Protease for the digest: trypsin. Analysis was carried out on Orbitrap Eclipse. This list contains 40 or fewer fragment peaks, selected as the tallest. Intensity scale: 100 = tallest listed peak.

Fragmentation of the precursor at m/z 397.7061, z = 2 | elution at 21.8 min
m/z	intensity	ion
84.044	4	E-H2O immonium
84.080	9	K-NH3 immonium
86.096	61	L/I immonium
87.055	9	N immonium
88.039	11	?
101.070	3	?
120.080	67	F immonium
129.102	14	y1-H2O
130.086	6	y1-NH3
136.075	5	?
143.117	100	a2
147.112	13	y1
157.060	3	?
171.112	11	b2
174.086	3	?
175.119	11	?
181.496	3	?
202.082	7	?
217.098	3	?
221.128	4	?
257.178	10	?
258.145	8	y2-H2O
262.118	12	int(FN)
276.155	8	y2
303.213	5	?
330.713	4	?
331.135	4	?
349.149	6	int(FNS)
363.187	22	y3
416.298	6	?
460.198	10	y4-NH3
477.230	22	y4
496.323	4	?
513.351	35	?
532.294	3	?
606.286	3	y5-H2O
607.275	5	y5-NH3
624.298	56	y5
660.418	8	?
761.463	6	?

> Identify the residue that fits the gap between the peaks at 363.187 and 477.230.
A gap of 114.043 fits asparagine (N), residue mass 114.043.

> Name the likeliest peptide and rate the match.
{"GLFNSEK": "99%"}
Probable second peptide in the scan: NSQTTFPLKR (3+, m/z 397.89): 175.119 y1, 202.082 b2, 303.213 y2, 416.298 y3, 513.351 y4, 660.418 y5, 761.463 y6